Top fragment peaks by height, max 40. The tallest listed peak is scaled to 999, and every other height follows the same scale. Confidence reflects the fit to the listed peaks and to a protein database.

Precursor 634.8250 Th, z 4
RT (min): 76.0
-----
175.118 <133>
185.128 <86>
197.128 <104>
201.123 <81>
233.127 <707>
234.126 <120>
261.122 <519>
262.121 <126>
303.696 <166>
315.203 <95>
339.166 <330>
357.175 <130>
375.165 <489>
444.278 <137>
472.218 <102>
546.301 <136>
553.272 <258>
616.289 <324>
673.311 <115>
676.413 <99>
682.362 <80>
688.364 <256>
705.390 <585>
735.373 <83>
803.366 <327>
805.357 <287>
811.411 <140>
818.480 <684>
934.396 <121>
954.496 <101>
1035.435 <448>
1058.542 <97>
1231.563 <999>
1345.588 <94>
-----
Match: KLSYVNLIPYNPVTEHDQYSR
Assignment confidence: very strong
Modified residues: none | Molecular formula: C115H174N30O35 | Calculated monoisotopic mass: 2535.2758 Da | Precursor mass error: -1.9 ppm | Backbone bonds with an ion: 10 of 20 | Protein: Probable dual-specificity RNA methyltransferase RlmN (rlmN, Q8DVG8) | Taxon: Streptococcus mutans | Precursor neutral mass: 2535.271 Da
Fragment assignments:
y10: 1231.56
PY-CO internal: 233.13
b7: 818.48
b6: 705.39
PY internal: 261.12
PYN internal: 375.17
y8: 1035.44
y13++: 803.37
y10++: 616.29
y6: 805.36
y4: 553.27
b6-NH3: 688.36
y1: 175.12
y7: 934.40
y11++: 673.31
PV internal: 197.13
PYNP internal: 472.22
y11: 1345.59
LS internal: 201.12

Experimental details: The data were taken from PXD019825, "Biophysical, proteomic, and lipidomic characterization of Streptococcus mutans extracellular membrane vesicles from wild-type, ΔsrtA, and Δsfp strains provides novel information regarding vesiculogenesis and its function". Sample organism: Streptococcus mutans serotype C. Sample conditions: material: cytoplasmic membrane; medium: Terleckyj defined medium; genotype: srtA deletion. Protease for the digest: trypsin. Analysis was carried out on Q Exactive HF.